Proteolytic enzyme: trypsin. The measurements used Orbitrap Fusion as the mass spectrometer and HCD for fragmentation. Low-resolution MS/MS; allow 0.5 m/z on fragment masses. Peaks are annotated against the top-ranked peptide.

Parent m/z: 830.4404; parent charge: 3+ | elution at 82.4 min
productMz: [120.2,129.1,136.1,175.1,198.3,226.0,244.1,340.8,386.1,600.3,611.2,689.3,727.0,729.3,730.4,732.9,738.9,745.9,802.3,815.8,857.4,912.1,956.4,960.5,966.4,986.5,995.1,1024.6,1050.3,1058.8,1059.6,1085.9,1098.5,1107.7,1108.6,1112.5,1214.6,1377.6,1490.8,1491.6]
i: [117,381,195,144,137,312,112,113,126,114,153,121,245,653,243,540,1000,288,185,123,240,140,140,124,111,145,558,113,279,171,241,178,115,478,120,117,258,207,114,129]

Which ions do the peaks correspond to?
175.1 is y1, 729.3 is y6, 857.4 is y7, 956.4 is y8, 1214.6 is y10, 1377.6 is y11, 689.3 is y11^2, 1490.8 is y12, 745.9 is y12^2, 802.3 is y13^2, 611.2 is y15^3, 966.4 is y16^2, 995.1 is y17^2, 1107.7 is y19^2, 738.9 is y19^3, 129.1 is b2, 1112.5 is b11, 732.9 is y19-H2O^3, 120.2 is Imm-F, 136.1 is Imm-Y, 730.4 is y6+i, 1491.6 is y12+i

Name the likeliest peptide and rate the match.
AGFPQGTNLILYEEVKPNLTER (99%)

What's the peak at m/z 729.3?
That's y6 at m/z 729.3, in other words the last 6 residues (PNLTER), charge 1+.

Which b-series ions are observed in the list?
b2 and b11.